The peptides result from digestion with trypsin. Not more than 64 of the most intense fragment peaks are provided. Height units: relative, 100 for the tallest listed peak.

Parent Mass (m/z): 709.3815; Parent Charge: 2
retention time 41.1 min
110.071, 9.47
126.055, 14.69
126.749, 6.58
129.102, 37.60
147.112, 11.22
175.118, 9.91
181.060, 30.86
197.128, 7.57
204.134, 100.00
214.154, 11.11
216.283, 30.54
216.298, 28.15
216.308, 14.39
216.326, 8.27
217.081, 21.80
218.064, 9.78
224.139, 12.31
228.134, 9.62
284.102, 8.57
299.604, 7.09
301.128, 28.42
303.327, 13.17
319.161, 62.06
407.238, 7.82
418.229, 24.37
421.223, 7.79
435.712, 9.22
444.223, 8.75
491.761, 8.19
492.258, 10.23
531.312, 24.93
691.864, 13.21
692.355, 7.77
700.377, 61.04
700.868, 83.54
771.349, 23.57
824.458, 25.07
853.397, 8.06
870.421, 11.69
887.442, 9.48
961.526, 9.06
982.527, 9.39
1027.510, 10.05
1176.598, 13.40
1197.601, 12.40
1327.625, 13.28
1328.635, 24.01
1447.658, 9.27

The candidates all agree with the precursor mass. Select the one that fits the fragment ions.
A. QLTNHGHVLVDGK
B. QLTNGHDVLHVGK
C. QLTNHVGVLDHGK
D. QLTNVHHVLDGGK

Best fit: A
Match counts for b and y ions: 10 for A, 4 for B, 5 for C and 4 for D.

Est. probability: 99%
Peak annotations: immonium H 110.07; y1-18 129.10; y1 147.11; y2 204.13; a2 214.15; b2-18 224.14; y3 319.16; internal GHVL 407.24; y4 418.23; b8-17^2+ 435.71; b8^2+ 444.22; b9-18^2+ 491.76; b9-17^2+ 492.26; y5 531.31; prec-18^2+ 700.38; prec-17^2+ 700.87; b7-17 771.35; y8 824.46; b8-17 870.42; b8 887.44; y9 961.53; b9-18 982.53; y11 1176.60; b11-17 1197.60